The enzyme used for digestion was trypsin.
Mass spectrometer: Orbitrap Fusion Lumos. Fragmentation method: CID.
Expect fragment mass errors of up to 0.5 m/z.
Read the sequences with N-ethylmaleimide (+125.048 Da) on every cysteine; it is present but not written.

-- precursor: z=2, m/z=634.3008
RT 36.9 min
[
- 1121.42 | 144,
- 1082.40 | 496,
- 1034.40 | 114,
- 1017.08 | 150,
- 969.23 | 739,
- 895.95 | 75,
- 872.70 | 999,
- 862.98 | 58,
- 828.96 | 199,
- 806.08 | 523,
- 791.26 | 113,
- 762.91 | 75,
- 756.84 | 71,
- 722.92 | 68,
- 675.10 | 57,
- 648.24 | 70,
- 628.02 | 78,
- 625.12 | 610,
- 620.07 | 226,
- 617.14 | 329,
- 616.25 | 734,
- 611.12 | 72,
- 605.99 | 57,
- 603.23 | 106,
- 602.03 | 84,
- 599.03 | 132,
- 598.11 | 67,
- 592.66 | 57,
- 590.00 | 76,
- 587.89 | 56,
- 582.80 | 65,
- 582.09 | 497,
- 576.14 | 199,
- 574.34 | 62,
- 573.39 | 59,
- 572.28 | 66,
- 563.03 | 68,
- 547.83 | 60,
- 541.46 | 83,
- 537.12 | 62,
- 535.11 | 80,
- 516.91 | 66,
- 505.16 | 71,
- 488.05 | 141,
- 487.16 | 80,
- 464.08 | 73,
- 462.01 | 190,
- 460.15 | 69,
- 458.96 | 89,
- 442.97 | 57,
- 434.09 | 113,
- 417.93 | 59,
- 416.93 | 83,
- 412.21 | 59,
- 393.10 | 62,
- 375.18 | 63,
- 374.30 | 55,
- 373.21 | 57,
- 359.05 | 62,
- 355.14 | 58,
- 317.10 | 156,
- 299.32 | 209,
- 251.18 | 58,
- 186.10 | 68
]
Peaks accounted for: 186.10: b2, 299.32: b3, 434.09: a4, 462.01: b4, 487.16: y5-18, 488.05: y5-17, 505.16: y5, 602.03: y6-18, 603.23: y6-17, 620.07: y6, 625.12: precursor-18^2, 648.24: b5, 806.08: y7, 969.23: y8, 1034.40: b9, 1082.40: y9, 1121.42: b10
Best hit: GQLYWDDGVSK
Certainty: 99%
Mods: none | Molecular formula: C57H82N14O19 | Error: -0.8 ppm | Explained intensity: 40% | Bond coverage: 7 of 10 | From protein: Sucrase-isomaltase, intestinal (Mgam2-ps, A0A571BDS5) | Protein positions: 803-813 | Observed mass: 1266.587 Da | Order taken from the database: G1-Q2, D7-V9